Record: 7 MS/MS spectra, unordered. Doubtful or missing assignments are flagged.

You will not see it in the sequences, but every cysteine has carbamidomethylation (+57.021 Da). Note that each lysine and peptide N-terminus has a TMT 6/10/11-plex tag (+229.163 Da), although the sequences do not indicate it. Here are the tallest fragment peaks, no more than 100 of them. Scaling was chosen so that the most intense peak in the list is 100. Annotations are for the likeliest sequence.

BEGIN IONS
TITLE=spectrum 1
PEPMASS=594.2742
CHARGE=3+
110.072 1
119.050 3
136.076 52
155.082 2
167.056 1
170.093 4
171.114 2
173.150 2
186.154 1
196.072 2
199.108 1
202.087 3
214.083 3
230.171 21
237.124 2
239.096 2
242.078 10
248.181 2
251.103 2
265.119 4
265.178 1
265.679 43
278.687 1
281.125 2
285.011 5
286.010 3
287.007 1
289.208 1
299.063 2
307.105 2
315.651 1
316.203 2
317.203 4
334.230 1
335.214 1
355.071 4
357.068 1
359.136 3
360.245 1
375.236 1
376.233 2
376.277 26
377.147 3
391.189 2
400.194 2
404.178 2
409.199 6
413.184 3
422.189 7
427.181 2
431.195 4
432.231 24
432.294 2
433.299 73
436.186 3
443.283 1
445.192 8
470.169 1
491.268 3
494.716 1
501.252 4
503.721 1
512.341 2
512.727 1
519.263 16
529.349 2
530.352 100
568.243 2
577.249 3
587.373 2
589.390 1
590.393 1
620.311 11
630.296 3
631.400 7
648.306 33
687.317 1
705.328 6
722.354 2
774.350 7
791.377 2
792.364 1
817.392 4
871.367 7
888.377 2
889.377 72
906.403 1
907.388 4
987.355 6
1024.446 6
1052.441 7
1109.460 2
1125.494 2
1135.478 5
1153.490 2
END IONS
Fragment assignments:
376.277,y1
433.299,y2
530.352,y3
265.679,y3++
631.400,y4
316.203,y4++
317.203,b1
432.231,b2
519.263,b3
648.306,b4
705.328,b5
987.355,b7
512.341,y3-H2O
501.252,b3-H2O
630.296,b4-H2O
687.317,b5-H2O
774.350,b6-H3PO4
889.377,b7-H3PO4
1052.441,b8-H3PO4
1153.490,b9-H3PO4
289.208,a1
491.268,a3
620.311,a4
155.082,int. PG
171.114,int. TP-CO
199.108,int. TP
237.124,int. YT-CO
265.119,int. YT
136.076,Y immonium
230.171,whole tag
Plausible peptides:
  SDSEGS[+79.9663]DYTPGK (confidence 99%)
Modified residues: phosphorylation on S6; Formula: C66[13C]8H116N15[15N]2O31P; Protein: Chromodomain-helicase-DNA-binding protein 4 (Chd4, Q6PDQ2)

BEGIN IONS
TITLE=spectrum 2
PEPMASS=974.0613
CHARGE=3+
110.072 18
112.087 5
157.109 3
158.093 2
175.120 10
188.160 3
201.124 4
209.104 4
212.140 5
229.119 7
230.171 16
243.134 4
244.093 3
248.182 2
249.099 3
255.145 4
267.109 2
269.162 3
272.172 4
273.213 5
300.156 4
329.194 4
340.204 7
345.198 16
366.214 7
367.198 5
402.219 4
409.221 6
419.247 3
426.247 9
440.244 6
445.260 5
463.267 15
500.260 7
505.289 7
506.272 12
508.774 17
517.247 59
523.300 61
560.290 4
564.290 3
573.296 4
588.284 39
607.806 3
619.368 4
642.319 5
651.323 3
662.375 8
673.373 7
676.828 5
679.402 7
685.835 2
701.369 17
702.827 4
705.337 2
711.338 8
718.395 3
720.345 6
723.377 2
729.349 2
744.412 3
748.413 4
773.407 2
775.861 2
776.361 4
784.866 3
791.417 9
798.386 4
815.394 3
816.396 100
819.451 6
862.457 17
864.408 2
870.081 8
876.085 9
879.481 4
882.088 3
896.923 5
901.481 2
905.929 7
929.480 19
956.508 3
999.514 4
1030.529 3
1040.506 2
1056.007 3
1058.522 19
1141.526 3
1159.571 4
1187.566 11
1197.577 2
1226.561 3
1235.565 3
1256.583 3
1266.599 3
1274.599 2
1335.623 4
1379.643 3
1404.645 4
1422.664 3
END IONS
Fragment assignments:
175.120,y1
272.172,y2
329.194,y3
426.247,y4
523.300,y5
679.402,y6
340.204,y6++
879.481,y8
440.244,y8++
508.774,y9++
573.296,y10++
345.198,b1
402.219,b2
517.247,b3
588.284,b4
701.369,b5
816.396,b6
929.480,b7
1058.522,b8
1187.566,b9
157.109,y1-H2O
158.093,y1-NH3
255.145,y2-NH3
409.221,y4-NH3
506.272,y5-NH3
662.375,y6-NH3
791.417,y7-NH3
862.457,y8-NH3
999.514,y9-NH3
500.260,y9-NH3++
564.290,y10-H2O++
607.806,y11-H3PO4++
651.323,y12-H3PO4++
798.386,b6-H2O
1040.506,b8-H2O
1256.583,b10-H3PO4
560.290,a4
673.373,a5
901.481,a7
1030.529,a8
1159.571,a9
201.124,int. LD-CO
209.104,int. HA
229.119,int. LD
243.134,int. LE
244.093,int. GDA
249.099,int. EH-H2O
267.109,int. EH
300.156,int. DAL
110.072,H immonium
112.087,R-NH3 immonium
230.171,whole tag
Plausible peptides:
  DGDALDLEES[+79.9663]S[+79.9663]SS[+79.9663]EHAERPPGPR (confidence 40%)
  DGDALDLEESS[+79.9663]S[+79.9663]S[+79.9663]EHAERPPGPR (confidence 30%)
  DGDALDLEES[+79.9663]SS[+79.9663]S[+79.9663]EHAERPPGPR (confidence 15%)
  DGDALDLEES[+79.9663]S[+79.9663]S[+79.9663]SEHAERPPGPR (confidence 10%)
Same sequence; the site is what is uncertain.
Protein: Alpha-2A adrenergic receptor (Adra2a, Q01338)

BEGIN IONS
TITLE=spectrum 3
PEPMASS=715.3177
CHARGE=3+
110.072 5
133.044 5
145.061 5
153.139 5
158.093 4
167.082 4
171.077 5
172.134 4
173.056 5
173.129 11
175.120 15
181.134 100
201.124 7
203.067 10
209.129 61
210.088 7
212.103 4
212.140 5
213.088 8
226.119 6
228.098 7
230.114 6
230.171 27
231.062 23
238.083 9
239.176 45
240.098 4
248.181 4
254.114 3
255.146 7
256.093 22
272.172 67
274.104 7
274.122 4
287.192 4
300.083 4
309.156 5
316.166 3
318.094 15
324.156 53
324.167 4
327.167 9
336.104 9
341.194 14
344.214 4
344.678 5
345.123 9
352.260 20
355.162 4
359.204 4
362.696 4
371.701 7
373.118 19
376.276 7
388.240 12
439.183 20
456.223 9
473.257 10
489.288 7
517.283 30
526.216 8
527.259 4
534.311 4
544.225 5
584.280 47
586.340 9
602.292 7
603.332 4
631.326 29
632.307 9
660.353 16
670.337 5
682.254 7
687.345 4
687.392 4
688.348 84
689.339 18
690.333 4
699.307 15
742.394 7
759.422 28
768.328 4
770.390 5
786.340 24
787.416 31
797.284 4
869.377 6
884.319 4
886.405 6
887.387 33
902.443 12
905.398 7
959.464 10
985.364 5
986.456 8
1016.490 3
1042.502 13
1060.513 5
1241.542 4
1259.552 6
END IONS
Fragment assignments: none
Plausible peptides: no peptide assigned

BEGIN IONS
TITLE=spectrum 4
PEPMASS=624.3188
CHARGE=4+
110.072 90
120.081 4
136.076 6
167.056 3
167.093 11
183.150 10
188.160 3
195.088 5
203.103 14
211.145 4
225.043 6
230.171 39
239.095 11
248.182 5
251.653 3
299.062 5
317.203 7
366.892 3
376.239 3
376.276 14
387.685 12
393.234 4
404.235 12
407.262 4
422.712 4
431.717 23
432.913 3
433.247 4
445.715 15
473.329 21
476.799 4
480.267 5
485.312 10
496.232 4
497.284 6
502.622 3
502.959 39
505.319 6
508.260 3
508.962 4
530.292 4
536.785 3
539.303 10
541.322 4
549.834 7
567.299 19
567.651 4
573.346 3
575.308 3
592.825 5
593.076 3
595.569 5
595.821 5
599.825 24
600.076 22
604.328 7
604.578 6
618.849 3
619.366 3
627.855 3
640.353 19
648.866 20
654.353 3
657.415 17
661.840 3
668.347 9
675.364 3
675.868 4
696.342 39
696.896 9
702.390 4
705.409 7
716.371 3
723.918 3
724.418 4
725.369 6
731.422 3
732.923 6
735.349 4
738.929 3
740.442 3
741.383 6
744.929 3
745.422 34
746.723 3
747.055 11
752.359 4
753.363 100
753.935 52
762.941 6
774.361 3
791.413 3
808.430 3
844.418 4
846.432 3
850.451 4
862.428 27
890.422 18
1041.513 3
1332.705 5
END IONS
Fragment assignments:
376.276,y1
473.329,y2
657.415,y4
407.262,y5++
485.312,y6++
549.834,y7++
366.892,y7+++
317.203,b1
404.235,b2
567.299,b3
696.342,b4
753.363,b5
890.422,b6
445.715,b6++
476.799,y6-NH3++
541.322,y7-NH3++
648.866,y9-H3PO4++
705.409,y10-H3PO4++
753.935,y11-H3PO4++
735.349,b5-H2O
376.239,a2
539.303,a3
668.347,a4
725.369,a5
862.428,a6
599.825,p-H3PO4++++
167.093,int. GH-CO
183.150,int. PL-CO
195.088,int. GH
211.145,int. PL
110.072,H immonium
136.076,Y immonium
230.171,whole tag
600.076,p-H3PO4++++ isotope
Plausible peptides:
  SSYEGHPLS[+79.9663]EERRPSPK (confidence 95%)
Modified residues: phosphorylation on S9; Formula: C99[13C]8H171N28[15N]2O36P; Protein: Secretogranin-1 (Chgb, P16014)

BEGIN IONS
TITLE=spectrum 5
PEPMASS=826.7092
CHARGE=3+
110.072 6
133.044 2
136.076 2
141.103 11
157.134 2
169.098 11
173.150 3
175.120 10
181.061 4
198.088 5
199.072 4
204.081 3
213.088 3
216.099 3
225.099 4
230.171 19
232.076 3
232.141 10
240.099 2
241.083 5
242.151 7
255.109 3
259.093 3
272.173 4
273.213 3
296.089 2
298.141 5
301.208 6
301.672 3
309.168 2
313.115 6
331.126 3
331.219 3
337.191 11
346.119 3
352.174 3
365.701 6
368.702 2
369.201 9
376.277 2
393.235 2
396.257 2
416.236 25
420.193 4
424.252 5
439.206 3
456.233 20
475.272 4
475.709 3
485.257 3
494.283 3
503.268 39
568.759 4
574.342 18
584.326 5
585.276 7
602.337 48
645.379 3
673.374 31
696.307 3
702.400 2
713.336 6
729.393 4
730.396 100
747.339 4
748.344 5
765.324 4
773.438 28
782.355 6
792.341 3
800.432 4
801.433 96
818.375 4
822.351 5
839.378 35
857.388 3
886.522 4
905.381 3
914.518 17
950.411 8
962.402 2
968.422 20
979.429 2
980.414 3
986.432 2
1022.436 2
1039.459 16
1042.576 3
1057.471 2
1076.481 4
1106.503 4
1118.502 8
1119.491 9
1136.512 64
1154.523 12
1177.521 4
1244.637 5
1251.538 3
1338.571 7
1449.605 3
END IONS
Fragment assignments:
175.120,y1
232.141,y2
369.201,y3
456.233,y4
585.276,y5
713.336,y6
301.208,b1
416.236,b2
503.268,b3
602.337,b4
673.374,b5
730.396,b6
801.433,b7
914.518,b8
1042.576,b9
1244.637,b11
352.174,y3-NH3
439.206,y4-NH3
696.307,y6-NH3
782.355,y7-H3PO4
420.193,y8-H3PO4++
968.422,y9-H3PO4
1039.459,y10-H3PO4
1136.512,y11-H3PO4
568.759,y11-H3PO4++
1251.538,y12-H3PO4
1338.571,y13-H3PO4
979.429,y19-H2O++
485.257,b3-H2O
584.326,b4-H2O
273.213,a1
475.272,a3
574.342,a4
645.379,a5
702.400,a6
773.438,a7
886.522,a8
141.103,int. PA-CO
169.098,int. PA
198.088,int. QS-H2O
213.088,int. DP
216.099,int. QS
225.099,int. SH
242.151,int. IQ
298.141,int. PAE
313.115,int. QSD-H2O
331.126,int. QSD
110.072,H immonium
230.171,whole tag
Plausible peptides:
  ADSVAGAIQSDPAEGS[+79.9663]QESHGR (confidence 99%)
Modified residues: phosphorylation on S16; Formula: C94[13C]4H158N30[15N]O42P; Protein: Receptor-type tyrosine-protein phosphatase N2 (Ptprn2, P80560)

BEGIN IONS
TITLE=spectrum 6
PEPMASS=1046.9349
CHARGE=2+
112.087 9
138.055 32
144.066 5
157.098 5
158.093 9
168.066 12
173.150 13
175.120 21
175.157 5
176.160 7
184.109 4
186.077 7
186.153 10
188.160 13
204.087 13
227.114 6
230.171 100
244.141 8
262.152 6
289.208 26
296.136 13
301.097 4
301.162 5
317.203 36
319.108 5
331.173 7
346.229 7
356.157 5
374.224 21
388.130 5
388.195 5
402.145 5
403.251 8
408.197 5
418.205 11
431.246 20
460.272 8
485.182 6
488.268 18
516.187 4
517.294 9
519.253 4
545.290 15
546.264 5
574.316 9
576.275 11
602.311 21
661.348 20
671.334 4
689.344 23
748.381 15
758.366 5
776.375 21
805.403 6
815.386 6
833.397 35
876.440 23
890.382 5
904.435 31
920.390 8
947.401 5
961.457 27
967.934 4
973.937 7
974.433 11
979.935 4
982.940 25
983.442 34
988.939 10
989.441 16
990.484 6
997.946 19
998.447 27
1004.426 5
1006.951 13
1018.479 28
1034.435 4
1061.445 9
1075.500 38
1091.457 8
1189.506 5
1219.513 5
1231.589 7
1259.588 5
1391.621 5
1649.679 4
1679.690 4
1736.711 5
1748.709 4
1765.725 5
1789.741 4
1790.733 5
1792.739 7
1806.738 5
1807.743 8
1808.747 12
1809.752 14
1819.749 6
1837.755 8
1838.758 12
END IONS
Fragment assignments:
175.120,y1
516.187,y4
317.203,b1
374.224,b2
431.246,b3
488.268,b4
545.290,b5
602.311,b6
689.344,b7
776.375,b8
833.397,b9
904.435,b10
961.457,b11
1018.479,b12
1075.500,b13
1259.588,b15
158.093,y1-NH3
244.141,y2-H3PO4
331.173,y3-H3PO4
418.205,y4-H3PO4
519.253,y5-H3PO4
576.275,y6-H3PO4
920.390,y9-H3PO4
1034.435,y11-H3PO4
1091.457,y12-H3PO4
1219.513,y14-H3PO4
671.334,b7-H2O
758.366,b8-H2O
815.386,b9-H2O
289.208,a1
346.229,a2
403.251,a3
460.272,a4
517.294,a5
574.316,a6
661.348,a7
748.381,a8
805.403,a9
876.440,a10
990.484,a12
1231.589,a15
997.946,p-H3PO4++
301.097,int. CGT-H2O
319.108,int. CGT
402.145,int. GPSC
112.087,R-NH3 immonium
230.171,whole tag
998.447,p-H3PO4++ isotope
Plausible peptides:
  SGGGGGSSGAGGGPSCGTSSS[+79.9663]R (confidence 55%)
  SGGGGGSSGAGGGPSCGTSS[+79.9663]SR (confidence 35%)
  SGGGGGSSGAGGGPSCGTS[+79.9663]SSR (confidence 5%)
Same sequence; the site is what is uncertain.
Protein: Signal peptidase complex subunit 2 (Spcs2, Q9CYN2)

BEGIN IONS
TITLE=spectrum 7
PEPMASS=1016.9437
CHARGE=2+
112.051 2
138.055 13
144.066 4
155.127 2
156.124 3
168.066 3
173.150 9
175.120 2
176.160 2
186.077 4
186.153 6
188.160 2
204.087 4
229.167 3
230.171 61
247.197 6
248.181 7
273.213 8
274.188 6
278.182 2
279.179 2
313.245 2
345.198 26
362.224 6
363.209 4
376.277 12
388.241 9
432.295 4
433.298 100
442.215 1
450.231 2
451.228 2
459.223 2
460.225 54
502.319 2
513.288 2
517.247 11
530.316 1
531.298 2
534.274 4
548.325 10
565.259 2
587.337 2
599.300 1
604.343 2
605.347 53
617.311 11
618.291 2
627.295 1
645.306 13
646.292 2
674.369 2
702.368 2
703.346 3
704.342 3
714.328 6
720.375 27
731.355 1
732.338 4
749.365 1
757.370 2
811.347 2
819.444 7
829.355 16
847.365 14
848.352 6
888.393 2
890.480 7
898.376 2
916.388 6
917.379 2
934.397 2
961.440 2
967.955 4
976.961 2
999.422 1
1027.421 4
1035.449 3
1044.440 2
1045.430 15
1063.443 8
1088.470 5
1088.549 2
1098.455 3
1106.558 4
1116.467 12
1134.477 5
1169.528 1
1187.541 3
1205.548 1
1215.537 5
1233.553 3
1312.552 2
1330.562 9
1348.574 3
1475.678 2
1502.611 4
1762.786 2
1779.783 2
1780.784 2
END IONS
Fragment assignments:
376.277,y1
433.298,y2
548.325,y3
605.347,y4
720.375,y5
819.444,y6
890.480,y7
345.198,b1
460.225,b2
517.247,b3
645.306,b4
732.338,b5
847.365,b6
530.316,y3-H2O
531.298,y3-NH3
587.337,y4-H2O
702.368,y5-H2O
703.346,y5-NH3
1088.549,y9-H3PO4
1475.678,y13-H3PO4
442.215,b2-H2O
627.295,b4-H2O
714.328,b5-H2O
829.355,b6-H2O
916.388,b7-H3PO4
1045.430,b8-H3PO4
1116.467,b9-H3PO4
1215.537,b10-H3PO4
1330.562,b11-H3PO4
1502.611,b13-H3PO4
617.311,a4
704.342,a5
967.955,p-H3PO4++
230.171,whole tag
917.379,b7-H3PO4 isotope
Plausible peptides:
  DDGQSDS[+79.9663]Q[+0.9840]AVDGDGK (confidence 95%)
Modified residues: phosphorylation on S7 and deamidation on Q8; Formula: C72[13C]8H128N19[15N]2O38P; Protein: Chromogranin-A (Chga, P26339)

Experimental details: Species of origin: Mus musculus. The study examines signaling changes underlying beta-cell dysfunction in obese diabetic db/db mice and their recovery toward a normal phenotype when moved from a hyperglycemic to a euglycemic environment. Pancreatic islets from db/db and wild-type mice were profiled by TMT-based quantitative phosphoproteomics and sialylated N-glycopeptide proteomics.